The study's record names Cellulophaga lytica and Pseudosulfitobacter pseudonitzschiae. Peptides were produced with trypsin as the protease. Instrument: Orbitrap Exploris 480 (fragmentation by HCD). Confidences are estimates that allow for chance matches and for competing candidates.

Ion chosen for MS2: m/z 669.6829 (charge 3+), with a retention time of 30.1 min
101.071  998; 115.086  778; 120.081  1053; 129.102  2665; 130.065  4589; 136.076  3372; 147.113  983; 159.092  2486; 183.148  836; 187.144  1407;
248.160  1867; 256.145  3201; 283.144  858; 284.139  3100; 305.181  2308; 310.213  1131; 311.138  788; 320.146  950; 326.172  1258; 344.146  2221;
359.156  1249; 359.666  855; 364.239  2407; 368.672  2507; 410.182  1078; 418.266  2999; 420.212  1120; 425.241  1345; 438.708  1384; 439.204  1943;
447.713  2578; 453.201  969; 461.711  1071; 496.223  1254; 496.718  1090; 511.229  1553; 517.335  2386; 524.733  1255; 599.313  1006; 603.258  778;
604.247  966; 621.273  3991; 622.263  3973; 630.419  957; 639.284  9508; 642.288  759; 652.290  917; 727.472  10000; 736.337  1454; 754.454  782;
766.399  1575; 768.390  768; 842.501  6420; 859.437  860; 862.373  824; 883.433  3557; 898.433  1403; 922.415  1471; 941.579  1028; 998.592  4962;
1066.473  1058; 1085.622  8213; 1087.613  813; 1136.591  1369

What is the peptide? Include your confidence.
QTHGSQPWSGVDPIVISAK
Certainty: confident

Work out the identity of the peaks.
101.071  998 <a(1)>; 115.086  778 <unassigned>; 120.081  1053 <unassigned>; 129.102  2665 <y(1)-H2O>; 130.065  4589 <unassigned>; 136.076  3372 <unassigned>; 147.113  983 <y(1)>; 159.092  2486 <imm(W)>; 183.148  836 <unassigned>; 187.144  1407 <unassigned>;
248.160  1867 <unassigned>; 256.145  3201 <int. PW-CO>; 283.144  858 <unassigned>; 284.139  3100 <int. PW>; 305.181  2308 <y(3)>; 310.213  1131 <int. PIV>; 311.138  788 <b(6)-H2O²⁺>; 320.146  950 <b(6)²⁺>; 326.172  1258 <int. DPI>; 344.146  2221 <unassigned>;
359.156  1249 <int. SGVD>; 359.666  855 <b(7)-H2O²⁺>; 364.239  2407 <y(7)²⁺>; 368.672  2507 <b(7)²⁺>; 410.182  1078 <int. HGSQ>; 418.266  2999 <y(4)>; 420.212  1120 <unassigned>; 425.241  1345 <int. VDPI>; 438.708  1384 <unassigned>; 439.204  1943 <unassigned>;
447.713  2578 <unassigned>; 453.201  969 <b(8)-NH3²⁺>; 461.711  1071 <b(8)²⁺>; 496.223  1254 <b(9)-H2O²⁺>; 496.718  1090 <b(9)-NH3²⁺>; 511.229  1553 <b(5)>; 517.335  2386 <y(5)>; 524.733  1255 <b(10)-H2O²⁺>; 599.313  1006 <unassigned>; 603.258  778 <unassigned>;
604.247  966 <unassigned>; 621.273  3991 <b(6)-H2O>; 622.263  3973 <b(6)-NH3>; 630.419  957 <y(6)>; 639.284  9508 <b(6)>; 642.288  759 <int. PWSGVD>; 652.290  917 <unassigned>; 727.472  10000 <y(7)>; 736.337  1454 <b(7)>; 754.454  782 <unassigned>;
766.399  1575 <unassigned>; 768.390  768 <unassigned>; 842.501  6420 <y(8)>; 859.437  860 <unassigned>; 862.373  824 <unassigned>; 883.433  3557 <unassigned>; 898.433  1403 <unassigned>; 922.415  1471 <b(8)>; 941.579  1028 <unassigned>; 998.592  4962 <y(10)>;
1066.473  1058 <b(10)>; 1085.622  8213 <y(11)>; 1087.613  813 <unassigned>; 1136.591  1369 <unassigned>

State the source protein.
Amidohydrolase (Celly_2769, F0RB09, Cellulophaga lytica), residues 230 to 248.

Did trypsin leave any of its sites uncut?
None were missed.

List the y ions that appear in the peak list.
y1, y3, y4, y5, y6, y7, y8, y10 and y11.